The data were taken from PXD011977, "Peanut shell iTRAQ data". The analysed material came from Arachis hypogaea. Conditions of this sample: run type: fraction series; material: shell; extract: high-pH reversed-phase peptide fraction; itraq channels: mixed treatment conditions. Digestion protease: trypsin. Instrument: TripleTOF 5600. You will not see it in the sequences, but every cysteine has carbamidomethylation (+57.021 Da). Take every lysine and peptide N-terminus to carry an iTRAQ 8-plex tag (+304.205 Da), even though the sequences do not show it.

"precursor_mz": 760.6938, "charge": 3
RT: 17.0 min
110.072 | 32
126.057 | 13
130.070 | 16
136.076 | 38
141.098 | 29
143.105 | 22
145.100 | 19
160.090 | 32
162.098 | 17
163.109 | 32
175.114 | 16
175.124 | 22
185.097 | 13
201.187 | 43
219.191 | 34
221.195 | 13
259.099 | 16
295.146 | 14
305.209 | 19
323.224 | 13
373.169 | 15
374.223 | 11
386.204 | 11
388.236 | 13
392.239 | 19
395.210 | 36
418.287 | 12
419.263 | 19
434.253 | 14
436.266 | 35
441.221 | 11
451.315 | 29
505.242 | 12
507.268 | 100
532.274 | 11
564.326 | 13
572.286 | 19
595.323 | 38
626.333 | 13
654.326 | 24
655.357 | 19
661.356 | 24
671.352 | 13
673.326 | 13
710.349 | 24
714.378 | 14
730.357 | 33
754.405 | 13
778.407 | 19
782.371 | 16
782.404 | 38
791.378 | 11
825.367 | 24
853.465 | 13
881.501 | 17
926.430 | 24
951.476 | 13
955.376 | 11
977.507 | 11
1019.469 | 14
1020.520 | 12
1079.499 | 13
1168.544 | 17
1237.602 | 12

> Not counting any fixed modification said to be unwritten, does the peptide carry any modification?
Nope.

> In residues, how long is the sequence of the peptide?
18 residues.

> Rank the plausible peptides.
* SDFQVSGSNQTDDSLGYR (prob. 99%)

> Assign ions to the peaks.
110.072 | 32 [n/a]
126.057 | 13 [n/a]
130.070 | 16 [n/a]
136.076 | 38 [immonium Y]
141.098 | 29 [n/a]
143.105 | 22 [n/a]
145.100 | 19 [n/a]
160.090 | 32 [n/a]
162.098 | 17 [n/a]
163.109 | 32 [n/a]
175.114 | 16 [n/a]
175.124 | 22 [n/a]
185.097 | 13 [n/a]
201.187 | 43 [n/a]
219.191 | 34 [n/a]
221.195 | 13 [n/a]
259.099 | 16 [n/a]
295.146 | 14 [n/a]
305.209 | 19 [n/a]
323.224 | 13 [n/a]
373.169 | 15 [n/a]
374.223 | 11 [n/a]
386.204 | 11 [n/a]
388.236 | 13 [n/a]
392.239 | 19 [b1]
395.210 | 36 [y3]
418.287 | 12 [n/a]
419.263 | 19 [n/a]
434.253 | 14 [n/a]
436.266 | 35 [n/a]
441.221 | 11 [n/a]
451.315 | 29 [n/a]
505.242 | 12 [n/a]
507.268 | 100 [b2]
532.274 | 11 [n/a]
564.326 | 13 [n/a]
572.286 | 19 [n/a]
595.323 | 38 [y5]
626.333 | 13 [n/a]
654.326 | 24 [n/a]
655.357 | 19 [n/a]
661.356 | 24 [n/a]
671.352 | 13 [n/a]
673.326 | 13 [n/a]
710.349 | 24 [y6]
714.378 | 14 [n/a]
730.357 | 33 [n/a]
754.405 | 13 [a4]
778.407 | 19 [n/a]
782.371 | 16 [n/a]
782.404 | 38 [b4]
791.378 | 11 [n/a]
825.367 | 24 [y7]
853.465 | 13 [n/a]
881.501 | 17 [n/a]
926.430 | 24 [y8]
951.476 | 13 [b6-NH3]
955.376 | 11 [n/a]
977.507 | 11 [n/a]
1019.469 | 14 [n/a]
1020.520 | 12 [n/a]
1079.499 | 13 [n/a]
1168.544 | 17 [y10]
1237.602 | 12 [n/a]